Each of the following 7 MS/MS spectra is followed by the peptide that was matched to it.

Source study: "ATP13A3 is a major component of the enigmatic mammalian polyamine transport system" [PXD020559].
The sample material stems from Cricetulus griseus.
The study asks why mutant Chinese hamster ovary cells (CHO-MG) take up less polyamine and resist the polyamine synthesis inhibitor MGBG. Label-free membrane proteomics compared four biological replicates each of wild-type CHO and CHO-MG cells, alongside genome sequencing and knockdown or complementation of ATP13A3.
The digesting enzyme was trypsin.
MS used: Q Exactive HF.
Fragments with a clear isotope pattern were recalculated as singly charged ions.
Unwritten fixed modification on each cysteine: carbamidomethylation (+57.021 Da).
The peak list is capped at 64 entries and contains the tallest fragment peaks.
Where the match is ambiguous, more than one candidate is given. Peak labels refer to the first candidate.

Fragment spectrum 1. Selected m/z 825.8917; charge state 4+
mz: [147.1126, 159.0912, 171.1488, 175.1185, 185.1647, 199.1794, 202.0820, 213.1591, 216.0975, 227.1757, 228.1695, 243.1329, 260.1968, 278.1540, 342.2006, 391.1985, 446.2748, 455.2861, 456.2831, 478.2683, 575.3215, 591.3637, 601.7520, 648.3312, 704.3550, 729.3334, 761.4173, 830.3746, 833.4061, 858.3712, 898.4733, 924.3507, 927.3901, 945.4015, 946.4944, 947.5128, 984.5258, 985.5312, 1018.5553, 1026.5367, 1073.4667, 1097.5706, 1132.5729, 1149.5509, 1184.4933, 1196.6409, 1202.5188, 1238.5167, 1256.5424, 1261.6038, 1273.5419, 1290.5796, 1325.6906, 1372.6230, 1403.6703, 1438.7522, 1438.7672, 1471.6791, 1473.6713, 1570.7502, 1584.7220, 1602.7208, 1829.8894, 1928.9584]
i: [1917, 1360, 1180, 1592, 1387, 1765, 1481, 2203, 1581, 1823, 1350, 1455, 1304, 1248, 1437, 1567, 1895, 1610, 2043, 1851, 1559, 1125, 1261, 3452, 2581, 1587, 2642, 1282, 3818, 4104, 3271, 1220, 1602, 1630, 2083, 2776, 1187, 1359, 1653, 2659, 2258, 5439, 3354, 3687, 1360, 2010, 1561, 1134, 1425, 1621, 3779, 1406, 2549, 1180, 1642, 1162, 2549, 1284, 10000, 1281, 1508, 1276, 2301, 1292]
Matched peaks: y1 147.1126 | y2 260.1968 | y3 446.2748 | y4 575.3215 | y5 704.3550 | y6 833.4061 | y7 946.4944 | y9 1132.5729 | y10 1261.6038 | y12 1473.6713 | y13 1602.7208 | y15 1829.8894 | y16 1928.9584 | b2 202.0820 | b6 729.3334 | b7 858.3712 | b8 945.4015 | b9 1073.4667 | b10 1202.5188 | b10 2+ 601.7520 | b11 1273.5419 | b12 1372.6230 | b13 1471.6791 | b14 1570.7502 | y13-H2O 1584.7220 | b8-H2O 927.3901 | b10-H2O 1184.4933 | b23-NH3 2+ 1290.5796 | a7 830.3746 | SQ internal 216.0975 | VK internal 228.1695 | EL internal 243.1329 | VVKE internal 456.2831 | imm(W) 159.0912
Putative IDs:
  SNENRQESQEAVVVKEPDEGELEEEWLK: 99%
Mods: none
Molecular formula: C139H218N38O55
Theoretical neutral mass: 3299.5430 Da
Backbone bonds with an ion: 21 of 27
Order taken from the database: S1-N2, E3-Q6, P17-D18, G20-E21

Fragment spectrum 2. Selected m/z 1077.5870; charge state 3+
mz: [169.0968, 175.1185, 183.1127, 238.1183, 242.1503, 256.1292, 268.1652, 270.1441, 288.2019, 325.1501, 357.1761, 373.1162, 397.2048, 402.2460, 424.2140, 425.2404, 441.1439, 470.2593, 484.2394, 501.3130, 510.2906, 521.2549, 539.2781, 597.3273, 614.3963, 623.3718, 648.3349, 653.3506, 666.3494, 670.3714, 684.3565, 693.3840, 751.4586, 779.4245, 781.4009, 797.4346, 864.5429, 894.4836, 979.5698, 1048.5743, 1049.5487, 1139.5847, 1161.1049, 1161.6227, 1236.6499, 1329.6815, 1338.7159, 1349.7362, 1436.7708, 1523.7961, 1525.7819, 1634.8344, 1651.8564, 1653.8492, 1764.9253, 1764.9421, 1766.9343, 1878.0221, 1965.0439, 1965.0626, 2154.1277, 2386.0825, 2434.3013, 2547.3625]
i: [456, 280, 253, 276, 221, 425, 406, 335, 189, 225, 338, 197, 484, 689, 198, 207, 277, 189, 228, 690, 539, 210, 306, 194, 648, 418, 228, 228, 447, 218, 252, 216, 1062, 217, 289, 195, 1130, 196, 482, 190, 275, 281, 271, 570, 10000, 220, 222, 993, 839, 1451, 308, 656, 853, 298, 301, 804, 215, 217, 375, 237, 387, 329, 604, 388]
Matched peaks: y1 175.1185 | y2 288.2019 | y3 402.2460 | y4 501.3130 | y5 614.3963 | y6 751.4586 | y7 864.5429 | y8 979.5698 | y9 1139.5847 | y10 1236.6499 | y11 1349.7362 | y12 1436.7708 | y13 1523.7961 | y14 1651.8564 | y15 1764.9421 | y16 1878.0221 | y17 1965.0626 | y20 2+ 1161.1049 | y21 2434.3013 | y22 2547.3625 | y23 2+ 1338.7159 | b7 684.3565 | b8 797.4346 | y14-NH3 1634.8344 | b2-H2O 183.1127 | b3-H2O 270.1441 | b7-H2O 666.3494 | b8-H2O 779.4245 | PA internal 169.0968 | SPA-H2O internal 238.1183 | LQ internal 242.1503 | SPA internal 256.1292 | PAV internal 268.1652 | LNE internal 357.1761 | PCD internal 373.1162 | PAVE internal 397.2048 | ELLN internal 470.2593 | PAVEL internal 510.2906 | PAVELL internal 623.3718
Putative IDs:
  LSSPAVELLNELSLLQSSLPCDIHLVNLR: 99%
Mods: only the fixed ones
Molecular formula: C142H240N38O45S
Theoretical neutral mass: 3229.7380 Da
Backbone bonds with an ion: 21 of 28
Order taken from the database: L1-V6, N10-L12

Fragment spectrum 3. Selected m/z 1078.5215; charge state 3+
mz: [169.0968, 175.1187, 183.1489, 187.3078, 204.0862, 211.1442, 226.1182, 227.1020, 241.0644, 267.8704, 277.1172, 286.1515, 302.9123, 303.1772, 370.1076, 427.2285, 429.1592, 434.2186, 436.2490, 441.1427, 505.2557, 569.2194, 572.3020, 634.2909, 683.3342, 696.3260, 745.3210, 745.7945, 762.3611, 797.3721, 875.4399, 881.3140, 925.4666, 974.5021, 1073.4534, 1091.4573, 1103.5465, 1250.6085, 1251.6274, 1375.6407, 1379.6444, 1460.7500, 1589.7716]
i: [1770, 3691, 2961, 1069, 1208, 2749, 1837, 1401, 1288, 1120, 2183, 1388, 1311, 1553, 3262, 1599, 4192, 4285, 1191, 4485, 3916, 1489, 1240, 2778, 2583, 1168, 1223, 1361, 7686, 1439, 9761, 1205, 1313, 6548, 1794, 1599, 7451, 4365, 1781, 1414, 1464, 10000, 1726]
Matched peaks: y1 175.1187 | y2 303.1772 | y3 434.2186 | y4 505.2557 | y5 634.2909 | y6 762.3611 | y7 875.4399 | y8 974.5021 | y9 1103.5465 | y10 1250.6085 | y12 1460.7500 | b10 1091.4573 | y2-NH3 286.1515 | y6-NH3 745.3210 | b10-H2O 1073.4534 | AP internal 169.0968 | PL-CO internal 183.1489 | PL internal 211.1442 | QP internal 226.1182 | FE internal 277.1172 | PTDD internal 429.1592
Putative IDs:
  MYPTDDSAPLPAGTLDQPLFEVIQEAMQR: 90%
Mods: none
Molecular formula: C142H221N35O47S2
Theoretical neutral mass: 3232.5421 Da
Backbone bonds with an ion: 12 of 28
Order taken from the database: M1-L10, P11-Q17, P18-L19

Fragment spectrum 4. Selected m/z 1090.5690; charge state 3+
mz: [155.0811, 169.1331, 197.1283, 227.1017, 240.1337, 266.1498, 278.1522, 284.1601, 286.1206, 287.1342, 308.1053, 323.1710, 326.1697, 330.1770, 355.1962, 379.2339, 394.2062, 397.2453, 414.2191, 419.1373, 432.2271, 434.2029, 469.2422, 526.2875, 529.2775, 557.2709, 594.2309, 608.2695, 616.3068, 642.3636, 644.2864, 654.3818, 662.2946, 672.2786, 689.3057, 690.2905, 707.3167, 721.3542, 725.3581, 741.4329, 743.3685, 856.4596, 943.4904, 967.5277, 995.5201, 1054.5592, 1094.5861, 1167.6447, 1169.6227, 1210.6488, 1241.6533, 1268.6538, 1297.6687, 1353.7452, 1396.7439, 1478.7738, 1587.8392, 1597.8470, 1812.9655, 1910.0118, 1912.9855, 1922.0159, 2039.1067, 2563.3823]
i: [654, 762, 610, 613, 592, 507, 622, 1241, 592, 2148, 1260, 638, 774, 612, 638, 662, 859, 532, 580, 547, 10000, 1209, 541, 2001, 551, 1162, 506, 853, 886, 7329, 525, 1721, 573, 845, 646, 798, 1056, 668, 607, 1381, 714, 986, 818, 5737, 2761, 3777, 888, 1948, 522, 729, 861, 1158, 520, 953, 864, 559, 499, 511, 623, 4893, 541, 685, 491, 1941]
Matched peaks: y2 278.1522 | y4 432.2271 | y6 642.3636 | y7 741.4329 | y9 967.5277 | y10 1054.5592 | y11 1167.6447 | y13 1353.7452 | y15 1587.8392 | y17 1812.9655 | y18 1910.0118 | y24 2563.3823 | b3 287.1342 | b4 434.2029 | b5 594.2309 | b6 707.3167 | y4-H2O 414.2191 | b6-H2O 689.3057 | b6-NH3 690.2905 | PG internal 155.0811 | PV-CO internal 169.1331 | PV internal 197.1283 | PE internal 227.1017 | PVS-H2O internal 266.1498 | PVS internal 284.1601 | PGM internal 286.1206 | FC internal 308.1053 | PPQ internal 323.1710 | PEV internal 326.1697 | EKP internal 355.1962 | PPQA internal 394.2062 | LPVS internal 397.2453 | PVSLE internal 526.2875 | PPQAY internal 557.2709 | PVSLEK internal 654.3818
Putative IDs:
  TGQFCLPVSLEKPPQAYSVLSPEVPLPGMK: 99%
Mods: only the fixed ones
Molecular formula: C149H237N35O43S2
Theoretical neutral mass: 3268.6876 Da
Backbone bonds with an ion: 15 of 29
Order taken from the database: T1-Q3, P7-K12, P14-Q15, A16-Y17, S18-V19, P22-E23, P25-L26, P27-G28, M29-K30

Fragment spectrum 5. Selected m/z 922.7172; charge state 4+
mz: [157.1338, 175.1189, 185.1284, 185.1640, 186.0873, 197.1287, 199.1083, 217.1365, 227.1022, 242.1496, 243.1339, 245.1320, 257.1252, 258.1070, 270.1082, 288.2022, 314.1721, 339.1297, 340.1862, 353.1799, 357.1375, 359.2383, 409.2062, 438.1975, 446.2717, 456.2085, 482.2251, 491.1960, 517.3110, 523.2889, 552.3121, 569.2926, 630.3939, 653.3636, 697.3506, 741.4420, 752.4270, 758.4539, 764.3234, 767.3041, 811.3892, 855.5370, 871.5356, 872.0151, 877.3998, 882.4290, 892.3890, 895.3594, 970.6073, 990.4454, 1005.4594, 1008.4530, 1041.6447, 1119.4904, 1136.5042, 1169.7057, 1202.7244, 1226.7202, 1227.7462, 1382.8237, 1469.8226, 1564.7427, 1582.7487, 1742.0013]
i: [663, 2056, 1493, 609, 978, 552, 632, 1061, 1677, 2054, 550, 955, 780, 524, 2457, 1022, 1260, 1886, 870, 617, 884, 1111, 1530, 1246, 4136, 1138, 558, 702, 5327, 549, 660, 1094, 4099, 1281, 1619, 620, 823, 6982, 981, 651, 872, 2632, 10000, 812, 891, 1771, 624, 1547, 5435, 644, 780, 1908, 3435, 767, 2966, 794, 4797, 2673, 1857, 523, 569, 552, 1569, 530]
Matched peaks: y1 175.1189 | y2 288.2022 | y3 359.2383 | y4 446.2717 | y5 517.3110 | y6 630.3939 | y7 758.4539 | y8 871.5356 | y9 970.6073 | y10 1041.6447 | y11 1169.7057 | y12 1226.7202 | y14 1382.8237 | y15 1469.8226 | b2 245.1320 | b4 491.1960 | b6 767.3041 | b7 895.3594 | b8 1008.4530 | b9 1136.5042 | b8-H2O 990.4454 | b9-NH3 1119.4904 | a2 217.1365 | IA-CO internal 157.1338 | IA internal 185.1284 | NA internal 186.0873 | QL internal 242.1496 | GQA internal 257.1252 | EQ internal 258.1070 | PGD internal 270.1082 | PGDS internal 357.1375 | PGDSV internal 456.2085 | PGDSVI internal 569.2926
Putative IDs:
  MLMDFEQLQPGDSVIQNASNSGVGQAVIQIASALR: 99%
Mods: none
Molecular formula: C157H259N45O53S2
Theoretical neutral mass: 3686.8396 Da
Backbone bonds with an ion: 20 of 34
Order taken from the database: M1-L2, M3-D4, F5-E6, P10-N20, G22-V23

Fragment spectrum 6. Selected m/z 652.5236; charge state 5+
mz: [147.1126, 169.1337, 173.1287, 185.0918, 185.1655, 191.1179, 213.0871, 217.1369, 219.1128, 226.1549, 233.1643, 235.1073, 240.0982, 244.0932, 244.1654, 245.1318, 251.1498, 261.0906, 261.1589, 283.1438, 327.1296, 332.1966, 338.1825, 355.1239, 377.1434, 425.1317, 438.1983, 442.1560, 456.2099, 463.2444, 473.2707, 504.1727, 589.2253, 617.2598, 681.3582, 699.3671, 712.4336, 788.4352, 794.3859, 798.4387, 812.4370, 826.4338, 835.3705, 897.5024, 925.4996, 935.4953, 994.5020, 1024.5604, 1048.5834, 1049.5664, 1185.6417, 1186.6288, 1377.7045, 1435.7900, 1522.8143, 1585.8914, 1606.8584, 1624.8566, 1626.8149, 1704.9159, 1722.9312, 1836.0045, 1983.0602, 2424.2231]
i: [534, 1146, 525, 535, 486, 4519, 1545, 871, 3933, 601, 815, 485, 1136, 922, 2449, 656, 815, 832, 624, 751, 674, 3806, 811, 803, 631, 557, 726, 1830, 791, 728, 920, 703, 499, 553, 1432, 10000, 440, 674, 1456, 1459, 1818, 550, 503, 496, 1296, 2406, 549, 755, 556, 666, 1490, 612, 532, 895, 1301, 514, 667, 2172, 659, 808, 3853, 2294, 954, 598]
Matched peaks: y1 147.1126 | y2 244.1654 | y5 473.2707 | y7 699.3671 | y8 798.4387 | y9 935.4953 | y10 1048.5834 | y11 1185.6417 | y13 1435.7900 | y14 1522.8143 | y15 2+ 812.4370 | y16 1722.9312 | y17 1836.0045 | y18 1983.0602 | y19 2+ 1049.5664 | y22 2424.2231 | b2 219.1128 | b3 332.1966 | b4 463.2444 | b7 835.3705 | y2-H2O 226.1549 | y7-H2O 681.3582 | y15-NH3 1606.8584 | y16-H2O 1704.9159 | a2 191.1179 | DP-CO internal 185.0918 | DP internal 213.0871 | LM-CO internal 217.1369 | FL-CO internal 233.1643 | QD internal 244.0932 | LM internal 245.1318 | HI internal 251.1498 | ME internal 261.0906 | FL internal 261.1589 | PDN internal 327.1296 | SHI internal 338.1825 | NDF internal 377.1434 | DPDN internal 442.1560 | PEGAT internal 456.2099 | MEQD internal 504.1727 | PDNDF internal 589.2253
Putative IDs:
  AFLMEQDPDNDFLVTSHIHLHVPEGATPK: 99%
Mods: none
Molecular formula: C146H220N38O45S
Theoretical neutral mass: 3257.5815 Da
Backbone bonds with an ion: 19 of 28
Order taken from the database: A1-F2, E5-D7, P8-N10, H17-I18, P23-E24, G25-T27

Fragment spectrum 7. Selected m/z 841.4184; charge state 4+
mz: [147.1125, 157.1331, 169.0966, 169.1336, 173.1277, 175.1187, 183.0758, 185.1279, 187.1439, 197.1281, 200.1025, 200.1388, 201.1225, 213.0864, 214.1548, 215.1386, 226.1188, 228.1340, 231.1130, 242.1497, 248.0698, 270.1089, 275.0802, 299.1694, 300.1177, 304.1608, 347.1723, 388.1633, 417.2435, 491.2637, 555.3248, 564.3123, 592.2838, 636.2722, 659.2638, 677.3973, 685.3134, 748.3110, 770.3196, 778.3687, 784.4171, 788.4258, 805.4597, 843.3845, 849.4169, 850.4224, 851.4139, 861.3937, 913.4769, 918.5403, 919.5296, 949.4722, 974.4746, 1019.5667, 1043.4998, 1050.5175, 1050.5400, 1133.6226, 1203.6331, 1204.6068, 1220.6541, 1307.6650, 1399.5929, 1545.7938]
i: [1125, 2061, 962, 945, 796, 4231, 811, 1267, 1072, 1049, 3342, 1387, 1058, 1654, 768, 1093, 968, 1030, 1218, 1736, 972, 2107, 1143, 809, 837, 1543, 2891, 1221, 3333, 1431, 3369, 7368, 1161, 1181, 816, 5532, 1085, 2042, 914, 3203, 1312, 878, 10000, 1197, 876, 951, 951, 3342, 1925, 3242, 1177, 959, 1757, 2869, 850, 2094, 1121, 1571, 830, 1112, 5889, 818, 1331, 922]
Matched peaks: y1 175.1187 | y2 304.1608 | y3 417.2435 | y4 564.3123 | y5 677.3973 | y6 805.4597 | y7 918.5403 | y9 1133.6226 | y10 1220.6541 | b2 185.1279 | b7 748.3110 | b8 861.3937 | b9 974.4746 | y6-NH3 788.4258 | y10-NH3 1203.6331 | b8-H2O 843.3845 | a2 157.1331 | IS-CO internal 173.1277 | TL-CO internal 187.1439 | TL-H2O internal 197.1281 | NL-CO internal 200.1388 | IS internal 201.1225 | PD internal 213.0864 | QI-CO internal 214.1548 | TL internal 215.1386 | NL internal 228.1340 | QI internal 242.1497 | SC internal 248.0698 | GPD internal 270.1089 | CN internal 275.0802 | GQI internal 299.1694 | ICN internal 388.1633
Putative IDs:
  AISCMGQIICNLGDNLGPDLSNTLQIFLER: 90%
Mods: only the fixed ones
Molecular formula: C143H236N40O47S3
Theoretical neutral mass: 3361.6469 Da
Backbone bonds with an ion: 13 of 29
Order taken from the database: A1-I2, S3-Q7, C10-L20, N22-T23